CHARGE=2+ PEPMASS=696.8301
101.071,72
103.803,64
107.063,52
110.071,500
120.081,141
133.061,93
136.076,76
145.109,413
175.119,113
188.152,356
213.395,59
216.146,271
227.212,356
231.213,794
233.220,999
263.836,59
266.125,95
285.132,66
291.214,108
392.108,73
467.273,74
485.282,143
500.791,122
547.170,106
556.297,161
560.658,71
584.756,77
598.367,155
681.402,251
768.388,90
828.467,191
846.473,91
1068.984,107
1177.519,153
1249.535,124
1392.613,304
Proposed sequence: [iTRAQ4plex]-APTALTFHQC[Methylthio]N (confidence 99%)
PTMs: an iTRAQ 4-plex tag on the N-terminus and methylthio (MMTS) blocking on C10 | Monoisotopic mass: 1391.6448 Da | Matched intensity: 45% | Cleavages seen: 6 of 10
Assignments: immonium Q at 101.071 | immonium H at 110.071 | immonium F at 120.081 | y1 at 133.061 | cleaved tag at 145.109 | a1 at 188.152 | b1 at 216.146 | b4-H2O at 467.273 | b4 at 485.282 | y4 at 547.170 | b9²⁺ at 556.297 | b5 at 598.367 | b6-H2O at 681.402 | b7-H2O at 828.467 | b7 at 846.473 | y10 at 1177.519

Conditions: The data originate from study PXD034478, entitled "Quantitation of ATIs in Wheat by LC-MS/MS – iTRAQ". The study covers Triticum aestivum and Triticum turgidum subsp. durum. The sample: material: wholemeal flour (grain); extract: total extractable protein (50% 1-propanol, Tris-HCl, DTT), tryptic peptides; itraq mix: control cultivar (114, 116) and ATI-silenced line (115, 117). Proteins were subjected to digestion with trypsin. Instrument = Q Exactive HF.